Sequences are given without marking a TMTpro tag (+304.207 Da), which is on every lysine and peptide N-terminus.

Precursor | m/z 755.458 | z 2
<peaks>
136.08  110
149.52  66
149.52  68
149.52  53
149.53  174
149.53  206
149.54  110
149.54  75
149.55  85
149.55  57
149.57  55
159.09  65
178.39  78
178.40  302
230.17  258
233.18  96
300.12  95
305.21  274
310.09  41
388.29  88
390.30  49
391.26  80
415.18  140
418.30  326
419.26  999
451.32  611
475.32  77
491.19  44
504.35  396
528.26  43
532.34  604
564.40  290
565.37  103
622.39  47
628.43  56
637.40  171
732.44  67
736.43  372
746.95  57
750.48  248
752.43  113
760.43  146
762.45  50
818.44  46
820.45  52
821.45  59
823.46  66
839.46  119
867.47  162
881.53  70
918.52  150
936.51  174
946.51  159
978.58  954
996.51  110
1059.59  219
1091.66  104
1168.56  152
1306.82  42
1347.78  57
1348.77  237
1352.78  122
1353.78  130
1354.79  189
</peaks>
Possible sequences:
1) NIPMWLK (prob. 99%)
Modified residues: only the fixed ones
Calculated monoisotopic mass: 1508.9034 Da
Explained intensity: 52%
Bonds covered: 6 of 6
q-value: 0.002
Species: Saccharomyces cerevisiae
Observed mass: 1508.901 Da
Order not shown by the fragments: none
Ion assignments:
<peaks>
136.08  110 "?"
149.52  66 "?"
149.52  68 "?"
149.52  53 "?"
149.53  174 "?"
149.53  206 "?"
149.54  110 "?"
149.54  75 "?"
149.55  85 "?"
149.55  57 "?"
149.57  55 "?"
159.09  65 "immonium W"
178.39  78 "?"
178.40  302 "?"
230.17  258 "?"
233.18  96 "?"
300.12  95 "?"
305.21  274 "intact tag"
310.09  41 "?"
388.29  88 "?"
390.30  49 "?"
391.26  80 "a1"
415.18  140 "int. PMW"
418.30  326 "?"
419.26  999 "b1"
451.32  611 "y1"
475.32  77 "?"
491.19  44 "?"
504.35  396 "a2"
528.26  43 "int. IPMW"
532.34  604 "b2"
564.40  290 "y2"
565.37  103 "?"
622.39  47 "?"
628.43  56 "?"
637.40  171 "?"
732.44  67 "a4"
736.43  372 "?"
746.95  57 "parent-NH3++"
750.48  248 "y3"
752.43  113 "?"
760.43  146 "b4"
762.45  50 "?"
818.44  46 "?"
820.45  52 "?"
821.45  59 "?"
823.46  66 "?"
839.46  119 "?"
867.47  162 "?"
881.53  70 "y4"
918.52  150 "a5"
936.51  174 "?"
946.51  159 "b5"
978.58  954 "y5"
996.51  110 "?"
1059.59  219 "b6"
1091.66  104 "y6"
1168.56  152 "?"
1306.82  42 "?"
1347.78  57 "?"
1348.77  237 "?"
1352.78  122 "?"
1353.78  130 "?"
1354.79  189 "?"
</peaks>

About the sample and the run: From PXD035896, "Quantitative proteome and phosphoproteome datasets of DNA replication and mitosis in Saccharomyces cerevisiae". The material is from Saccharomyces cerevisiae. Proteins were subjected to digestion with trypsin. Note that fragmentation was by HCD.